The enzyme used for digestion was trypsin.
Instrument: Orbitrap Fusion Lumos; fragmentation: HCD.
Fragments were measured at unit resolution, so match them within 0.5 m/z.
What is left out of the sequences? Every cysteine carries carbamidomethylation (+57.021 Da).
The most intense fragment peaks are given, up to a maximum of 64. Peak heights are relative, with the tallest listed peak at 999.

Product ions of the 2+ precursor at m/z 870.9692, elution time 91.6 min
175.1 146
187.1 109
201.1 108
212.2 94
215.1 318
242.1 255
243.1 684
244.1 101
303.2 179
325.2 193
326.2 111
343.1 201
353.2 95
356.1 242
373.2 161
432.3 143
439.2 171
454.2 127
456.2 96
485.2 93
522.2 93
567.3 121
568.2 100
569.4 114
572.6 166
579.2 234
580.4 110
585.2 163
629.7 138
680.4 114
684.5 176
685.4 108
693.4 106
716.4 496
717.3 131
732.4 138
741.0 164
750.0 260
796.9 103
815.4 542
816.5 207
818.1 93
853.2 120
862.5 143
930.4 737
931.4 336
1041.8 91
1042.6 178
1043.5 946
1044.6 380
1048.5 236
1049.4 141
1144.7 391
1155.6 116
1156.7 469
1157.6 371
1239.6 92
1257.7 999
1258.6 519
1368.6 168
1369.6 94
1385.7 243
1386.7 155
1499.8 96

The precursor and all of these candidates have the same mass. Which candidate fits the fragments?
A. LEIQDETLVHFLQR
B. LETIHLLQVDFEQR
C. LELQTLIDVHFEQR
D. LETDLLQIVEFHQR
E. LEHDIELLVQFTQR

Candidate C. Matched b and y fragment ions: 10 for A, 6 for B, 18 for C, 9 for D and 5 for E.

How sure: high, 99%
Peak assignments: {"y1 +R": 175.1, "y2 +Q": 303.2, "y3 +E": 432.3, "y4 +F": 579.2, "y5 +H": 716.4, "y6 +V": 815.4, "y7 +D": 930.4, "y8 +I": 1043.5, "y8²⁺": 522.2, "y9 +L": 1156.7, "y10 +T": 1257.7, "y11 +Q": 1385.7, "y11²⁺": 693.4, "y12²⁺ +L": 750.0, "b2 +LE": 243.1, "b3 +L": 356.1, "b5 +QT": 585.2, "y11-H2O²⁺": 684.5, "y12-H2O²⁺": 741.0, "b5-H2O": 567.3, "b6-H2O": 680.4, "b10-H2O": 1144.7, "a2": 215.1, "a4": 456.2, "y4 iso1": 580.4, "y5 iso1": 717.3, "y6 iso1": 816.5, "y7 iso1": 931.4, "y8 iso1": 1044.6, "y9 iso1": 1157.6, "y10 iso1": 1258.6, "y11 iso1": 1386.7}